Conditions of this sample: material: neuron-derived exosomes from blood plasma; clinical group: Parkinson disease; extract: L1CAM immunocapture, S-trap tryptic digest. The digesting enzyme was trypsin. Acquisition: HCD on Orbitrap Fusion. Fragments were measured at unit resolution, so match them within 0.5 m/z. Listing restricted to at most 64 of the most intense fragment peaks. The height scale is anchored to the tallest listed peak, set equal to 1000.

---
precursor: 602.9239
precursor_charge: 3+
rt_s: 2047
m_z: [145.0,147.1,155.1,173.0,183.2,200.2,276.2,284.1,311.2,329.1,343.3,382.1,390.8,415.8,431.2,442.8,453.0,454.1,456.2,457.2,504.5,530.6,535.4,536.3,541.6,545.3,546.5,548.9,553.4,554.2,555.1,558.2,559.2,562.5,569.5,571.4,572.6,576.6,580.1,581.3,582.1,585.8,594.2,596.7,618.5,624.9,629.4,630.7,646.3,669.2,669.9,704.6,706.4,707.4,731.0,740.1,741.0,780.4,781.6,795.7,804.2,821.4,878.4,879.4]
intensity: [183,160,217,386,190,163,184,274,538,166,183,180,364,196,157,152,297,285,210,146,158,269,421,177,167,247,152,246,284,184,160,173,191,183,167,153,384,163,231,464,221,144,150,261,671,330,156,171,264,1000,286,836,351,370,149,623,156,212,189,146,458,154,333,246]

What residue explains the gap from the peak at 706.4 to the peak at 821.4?
Gap of 115.0 observed, consistent with residue mass 115.0 for aspartate (D).

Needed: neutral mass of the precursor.
(m/z − 1.00728) × 3 = 1805.750 Da.

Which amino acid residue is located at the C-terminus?
Arginine [R].

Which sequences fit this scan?
ATEEQSPGEGDGNC[Carbamidomethyl]VTR (near certain, 99%)

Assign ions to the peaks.
b2-H2O+ = 155.1 | b2+ = 173.0 | y2+ = 276.2 | b3-H2O+ = 284.1 | b4+ = 431.2 | y9++ = 504.5 | y4+ = 535.4 | y4+ iso1 = 536.3 | b5+ = 559.2 | b12++ = 580.1 | y11++ = 581.3 | y12++ = 624.9 | b6+ = 646.3 | y6+ = 706.4 | y7+ = 821.4 | y8+ = 878.4

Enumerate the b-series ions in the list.
b2, b4, b5, b6 and b12.